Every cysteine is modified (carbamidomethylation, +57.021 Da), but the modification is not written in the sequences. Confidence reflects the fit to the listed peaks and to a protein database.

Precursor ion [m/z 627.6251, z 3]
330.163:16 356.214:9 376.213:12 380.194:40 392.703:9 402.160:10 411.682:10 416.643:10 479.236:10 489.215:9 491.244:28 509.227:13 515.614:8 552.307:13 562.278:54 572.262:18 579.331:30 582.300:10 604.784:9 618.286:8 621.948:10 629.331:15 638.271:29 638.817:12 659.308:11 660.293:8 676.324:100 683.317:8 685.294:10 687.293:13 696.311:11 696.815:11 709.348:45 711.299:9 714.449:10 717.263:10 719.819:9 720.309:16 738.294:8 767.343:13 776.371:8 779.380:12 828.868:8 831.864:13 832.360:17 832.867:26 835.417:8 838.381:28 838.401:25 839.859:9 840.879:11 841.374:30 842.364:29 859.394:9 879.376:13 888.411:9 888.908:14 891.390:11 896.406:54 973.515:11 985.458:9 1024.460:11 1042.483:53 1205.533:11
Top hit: SLELHEEFGYNADTQK
Match confidence: 99%
Calculated mass: 1879.8588 Da; Error: -2.8 ppm; Matched intensity: 60%; Protein: Arfaptin-1 (ARFIP1, P53367); Species: Homo sapiens; Stretches of unproven order: S1-L2, H5-E6, T14-K16
Peak annotations:
* 330.163 = b3+
* 356.214 = int(LEL)
* 376.213 = y3+
* 380.194 = int(ELH)
* 402.160 = int(NADT)
* 411.682 = y7-NH3++
* 491.244 = y4+
* 562.278 = y5+
* 621.948 = parent-NH3+++
* 659.308 = y6-NH3+
* 660.293 = b11++
* 676.324 = y6+
* 687.293 = b12-NH3++
* 709.348 = b6+
* 711.299 = y12-NH3++
* 719.819 = y12++
* 767.343 = y13-H2O++
* 776.371 = y13++
* 831.864 = y14-H2O++
* 832.360 = y14-NH3++
* 832.867 = y14-NH3++ M+1
* 838.401 = b7+
* 840.879 = y14++
* 879.376 = y8-NH3+
* 888.411 = y15-H2O++
* 888.908 = y15-NH3++
* 896.406 = y8+
* 985.458 = b8+
* 1024.460 = b9-H2O+
* 1042.483 = b9+
* 1205.533 = b10+

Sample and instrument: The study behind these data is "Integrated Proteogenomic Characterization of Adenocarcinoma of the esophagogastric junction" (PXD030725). The sample was sourced from Homo sapiens. Sample details: material: esophagogastric junction tissue. Proteins were subjected to digestion with trypsin. Spectra were acquired on autoflex.